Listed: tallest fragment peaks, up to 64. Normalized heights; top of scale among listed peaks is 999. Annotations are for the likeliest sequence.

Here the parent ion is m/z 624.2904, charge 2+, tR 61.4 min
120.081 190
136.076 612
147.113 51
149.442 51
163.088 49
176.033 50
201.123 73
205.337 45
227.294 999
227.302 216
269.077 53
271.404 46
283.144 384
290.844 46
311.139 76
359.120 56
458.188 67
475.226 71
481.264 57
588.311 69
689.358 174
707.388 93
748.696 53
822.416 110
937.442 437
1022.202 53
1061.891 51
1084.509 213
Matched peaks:
- Imm-F, 120.081
- Imm-Y, 136.076
- y1, 147.113
- a2, 283.144
- b2, 311.139
- DDQ internal, 359.120
- DDQV internal, 458.188
- y5, 707.388
- y6, 822.416
- y7, 937.442
- y8, 1084.509
First choice: YFDDQVFWK [0.99]
Modifications: none
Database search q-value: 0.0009
Residues the ladder does not order: Q5-W8

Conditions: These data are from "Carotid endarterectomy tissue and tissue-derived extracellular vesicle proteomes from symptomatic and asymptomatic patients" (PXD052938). The sample was taken from Homo sapiens. Proteins were subjected to digestion with trypsin. The instrument was Orbitrap Exploris 480, and the fragmentation method was HCD.